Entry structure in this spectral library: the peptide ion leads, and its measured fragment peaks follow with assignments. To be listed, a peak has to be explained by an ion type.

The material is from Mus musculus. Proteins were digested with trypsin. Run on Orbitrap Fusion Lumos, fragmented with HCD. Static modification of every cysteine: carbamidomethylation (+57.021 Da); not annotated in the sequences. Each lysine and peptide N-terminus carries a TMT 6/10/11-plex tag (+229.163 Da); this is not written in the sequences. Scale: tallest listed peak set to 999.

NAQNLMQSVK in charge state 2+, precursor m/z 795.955
230.170 | 999 = whole tag / 243.108 | 89 = internal-QN / 316.218 | 213 = a1+ / 344.213 | 553 = b1+
376.275 | 783 = y1+ / 387.255 | 160 = a2+ / 415.250 | 168 = b2+ / 475.344 | 170 = y2+
515.314 | 143 = a3+ / 543.308 | 369 = b3+ / 562.375 | 388 = y3+ / 657.351 | 652 = b4+
673.408 | 148 = y4-NH3+ / 690.432 | 152 = y4+ / 742.439 | 260 = a5+ / 770.434 | 549 = b5+
787.440 | 203 = p-NH3++ / 821.475 | 235 = y5+ / 901.476 | 289 = b6+ / 1029.534 | 207 = b7+
1048.600 | 92 = y7+ / 1116.565 | 126 = b8+
Conf.: confident, 99%

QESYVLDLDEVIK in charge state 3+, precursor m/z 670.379
136.076 | 89 = imm. Y / 201.123 | 223 = internal-LD-CO / 217.082 | 35 = internal-ES / 229.118 | 315 = internal-LD
230.170 | 614 = whole tag / 245.077 | 219 = internal-DE / 328.186 | 67 = internal-VLD / 344.145 | 98 = internal-DLD
358.161 | 41 = internal-LDE / 358.229 | 186 = b1+ / 376.275 | 981 = y1+ / 457.229 | 34 = internal-LDLD
487.272 | 184 = b2+ / 489.360 | 999 = y2+ / 546.307 | 54 = a3+ / 556.292 | 110 = b3-H2O+
574.303 | 465 = b3+ / 588.428 | 291 = y3+ / 699.458 | 44 = y4-H2O+ / 709.372 | 204 = a4+
717.472 | 148 = y4+ / 719.354 | 134 = b4-H2O+ / 737.366 | 830 = b4+ / 808.442 | 103 = a5+
832.499 | 119 = y5+ / 836.435 | 740 = b5+ / 949.521 | 123 = b6+ / 1060.606 | 38 = y7+
1064.545 | 451 = b7+ / 1292.653 | 51 = b9+ / 1293.659 | 81 = b9+ isotope
Conf.: confident, 99%

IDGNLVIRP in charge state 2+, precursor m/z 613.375
230.170 | 999 = whole tag / 255.145 | 74 = y2-NH3+ / 272.171 | 47 = y2+ / 287.098 | 35 = internal-DGN
315.259 | 217 = a1+ / 343.254 | 243 = b1+ / 400.182 | 58 = internal-DGNL / 458.281 | 201 = b2+
484.324 | 39 = y4+ / 515.304 | 33 = b3+ / 555.845 | 127 = b8++ / 601.351 | 52 = a4+
604.368 | 129 = p-H2O++ / 629.345 | 342 = b4+ / 714.434 | 97 = a5+ / 742.429 | 487 = b5+
768.472 | 510 = y7+ / 813.501 | 49 = a6+ / 841.497 | 334 = b6+ / 883.492 | 388 = y8+
954.582 | 90 = b7+
Conf.: confident, 99%